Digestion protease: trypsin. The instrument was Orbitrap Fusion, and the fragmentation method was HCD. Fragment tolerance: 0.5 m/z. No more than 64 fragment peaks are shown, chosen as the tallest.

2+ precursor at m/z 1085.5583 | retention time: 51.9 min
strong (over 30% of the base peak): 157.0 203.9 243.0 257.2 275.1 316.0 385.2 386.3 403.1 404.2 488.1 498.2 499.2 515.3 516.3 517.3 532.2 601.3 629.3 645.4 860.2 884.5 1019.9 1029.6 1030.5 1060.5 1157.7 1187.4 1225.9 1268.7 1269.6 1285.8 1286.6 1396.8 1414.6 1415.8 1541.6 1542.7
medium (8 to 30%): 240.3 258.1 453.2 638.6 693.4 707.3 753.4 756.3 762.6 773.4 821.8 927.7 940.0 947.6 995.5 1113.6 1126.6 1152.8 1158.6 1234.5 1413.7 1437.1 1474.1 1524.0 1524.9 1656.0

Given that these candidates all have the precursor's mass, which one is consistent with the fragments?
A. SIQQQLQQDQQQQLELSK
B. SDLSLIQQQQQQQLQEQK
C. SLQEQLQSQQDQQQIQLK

Best fit: B

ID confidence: 99%
Assigned peaks:
532.2 y(4)
498.2 b(5)-18
385.2 b(4)-18
403.1 b(4)
645.4 y(5)
275.1 y(2)
1541.6 y(12)
629.3 b(6)
1285.8 y(10)
1029.6 y(8)
516.3 b(5)
1157.7 y(9)
1542.7 y(12) M+1
257.2 y(2)-18
316.0 b(3)
1286.6 y(10) M+1
884.5 y(14)^2+
499.2 b(5)-18 M+1
1413.7 y(11)
773.4 y(6)
1158.6 y(9) M+1
1113.6 a(10)
707.3 y(11)^2+
756.3 y(6)-17
995.5 b(9)-18
762.6 y(12)-18^2+